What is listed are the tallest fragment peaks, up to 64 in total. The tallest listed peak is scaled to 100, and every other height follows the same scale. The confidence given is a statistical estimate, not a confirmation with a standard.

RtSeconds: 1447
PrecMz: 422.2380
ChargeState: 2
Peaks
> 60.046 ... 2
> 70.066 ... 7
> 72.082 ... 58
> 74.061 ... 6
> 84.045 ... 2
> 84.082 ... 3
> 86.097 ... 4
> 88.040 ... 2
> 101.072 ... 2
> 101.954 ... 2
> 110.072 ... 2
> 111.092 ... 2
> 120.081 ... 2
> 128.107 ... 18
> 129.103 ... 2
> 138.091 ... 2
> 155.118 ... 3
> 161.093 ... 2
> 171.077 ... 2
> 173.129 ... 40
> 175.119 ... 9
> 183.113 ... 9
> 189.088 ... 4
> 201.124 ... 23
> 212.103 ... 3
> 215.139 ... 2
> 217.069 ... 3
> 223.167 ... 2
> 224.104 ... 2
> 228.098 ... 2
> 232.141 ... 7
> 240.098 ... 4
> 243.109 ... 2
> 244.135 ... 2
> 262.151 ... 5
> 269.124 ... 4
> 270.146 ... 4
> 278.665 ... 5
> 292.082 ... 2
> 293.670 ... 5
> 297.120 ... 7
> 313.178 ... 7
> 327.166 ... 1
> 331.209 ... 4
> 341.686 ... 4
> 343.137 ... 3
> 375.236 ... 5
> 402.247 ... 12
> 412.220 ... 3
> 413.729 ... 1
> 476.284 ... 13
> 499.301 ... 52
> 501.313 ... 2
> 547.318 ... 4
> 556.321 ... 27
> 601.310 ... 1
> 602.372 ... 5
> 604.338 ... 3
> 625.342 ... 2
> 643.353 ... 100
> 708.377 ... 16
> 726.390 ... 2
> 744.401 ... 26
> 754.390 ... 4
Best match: VTSGPAVGR
Estimated probability: 99%
PTMs: none
Chemical formula: C35H62N12O12
Calculated monoisotopic mass: 842.4610 Da
Mass error: +0.5 ppm
Matched intensity: 73%
Bonds covered: 8 of 8
Protein match: Coiled-coil domain-containing protein 40 (CCDC40, Q4G0X9)
Protein positions: 175-183
Neutral mass: 842.461 Da
Stretches of unproven order: none
Peak assignments: imm(S) 60.046; imm(P) 70.066; imm(V) 72.082; imm(T) 74.061; internal TS-CO 161.093; internal TS-H2O 171.077; a2+ 173.129; y1+ 175.119; b2-H2O+ 183.113; internal TS 189.088; b2+ 201.124; y2+ 232.141; b3-H2O+ 270.146; y6++ 278.665; y7-H2O++ 313.178; b4-H2O+ 327.166; y3+ 331.209; y4+ 402.247; precursor-NH3++ 413.729; y5+ 499.301; y6+ 556.321; y7-H2O+ 625.342; y7+ 643.353; y8-H2O+ 726.390; y8+ 744.401

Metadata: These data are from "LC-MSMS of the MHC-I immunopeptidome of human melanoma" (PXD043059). Derived from Homo sapiens. Recorded for this sample: extract: MHC class I immunoprecipitated peptides. No protease was used to prepare these peptides. The instrument used was orbitrap.